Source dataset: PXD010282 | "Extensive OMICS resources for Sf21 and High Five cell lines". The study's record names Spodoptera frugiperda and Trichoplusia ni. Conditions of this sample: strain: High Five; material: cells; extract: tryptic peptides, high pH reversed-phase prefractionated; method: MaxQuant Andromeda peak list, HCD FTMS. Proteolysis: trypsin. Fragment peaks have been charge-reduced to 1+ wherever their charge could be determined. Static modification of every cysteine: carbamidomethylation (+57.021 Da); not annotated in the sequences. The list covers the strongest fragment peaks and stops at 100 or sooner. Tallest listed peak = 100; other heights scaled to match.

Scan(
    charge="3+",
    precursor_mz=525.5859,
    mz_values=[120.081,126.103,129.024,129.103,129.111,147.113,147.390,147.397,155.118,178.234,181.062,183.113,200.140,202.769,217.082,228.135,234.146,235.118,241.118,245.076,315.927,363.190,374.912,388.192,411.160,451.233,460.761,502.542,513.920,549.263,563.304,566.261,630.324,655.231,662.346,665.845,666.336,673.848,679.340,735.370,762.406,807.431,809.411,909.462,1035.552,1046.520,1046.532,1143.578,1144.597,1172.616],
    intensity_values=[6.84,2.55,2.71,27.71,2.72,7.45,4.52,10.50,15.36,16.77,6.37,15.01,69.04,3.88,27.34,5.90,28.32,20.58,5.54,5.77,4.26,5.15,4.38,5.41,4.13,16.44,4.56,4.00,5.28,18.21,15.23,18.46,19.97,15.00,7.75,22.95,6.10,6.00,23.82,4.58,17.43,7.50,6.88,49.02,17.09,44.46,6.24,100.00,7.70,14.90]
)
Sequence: DEASHDLKLDFER
P(correct): 0.99
Could also be: -
Modified residues: none; Formula: C67H103N19O25; Monoisotopic mass: 1573.7372 Da; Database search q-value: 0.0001; Neutral mass: 1573.736 Da; Order taken from the database: D1-E2, F11-R13
Peak assignments: y3 = 451.233 | y4 = 566.261 | y5 = 679.340 | y6 = 807.431 | y7^2 = 460.761 | y8 = 1035.552 | y9 = 1172.616 | y10^2 = 630.324 | y11^2 = 665.845 | b2 = 245.076 | b6 = 655.231 | a2 = 217.082 | internal ASHD = 411.160 | immonium F = 120.081